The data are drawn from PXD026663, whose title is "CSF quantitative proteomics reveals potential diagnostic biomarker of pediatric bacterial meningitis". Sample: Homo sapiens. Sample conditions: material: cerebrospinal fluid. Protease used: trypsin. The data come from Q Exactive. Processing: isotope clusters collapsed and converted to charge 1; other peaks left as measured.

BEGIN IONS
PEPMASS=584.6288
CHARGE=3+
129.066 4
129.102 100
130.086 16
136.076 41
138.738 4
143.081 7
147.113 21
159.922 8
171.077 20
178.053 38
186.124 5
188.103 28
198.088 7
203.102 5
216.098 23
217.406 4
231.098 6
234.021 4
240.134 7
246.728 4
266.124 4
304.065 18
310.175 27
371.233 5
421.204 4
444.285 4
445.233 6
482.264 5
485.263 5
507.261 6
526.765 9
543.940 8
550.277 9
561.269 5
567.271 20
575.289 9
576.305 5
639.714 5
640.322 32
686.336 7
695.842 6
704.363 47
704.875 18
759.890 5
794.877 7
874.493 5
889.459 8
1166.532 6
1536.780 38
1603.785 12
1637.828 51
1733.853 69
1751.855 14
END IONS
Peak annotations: 147.113 -> y1 +K, 310.175 -> y2 +Y, 575.289 -> y4 +HQ, 889.459 -> y7 +GKE, 445.233 -> y7++, 526.765 -> y8++ +Y, 640.322 -> y10++ +LN, 704.363 -> y11++ +K, 1536.780 -> y12 +E, 1637.828 -> y13 +T, 216.098 -> b2 +NT, 129.102 -> y1-H2O, 130.086 -> y1-NH3, 421.204 -> y3-NH3, 686.336 -> y5-H2O, 759.890 -> y12-H2O++, 198.088 -> b2-H2O, 794.877 -> b13-NH3++, 188.103 -> a2, 186.124 -> int(GK), 203.102 -> int(TE-CO), 231.098 -> int(TE), 266.124 -> int(HQ), 136.076 -> imm Y
Interpretation: NTEKLNYGKEHQYK 99%
Calculated monoisotopic mass: 1750.8638 Da
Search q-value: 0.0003
Protein match: Calsyntenin-1 (CLSTN1, O94985)
Protein positions: 221-234
Organism: Homo sapiens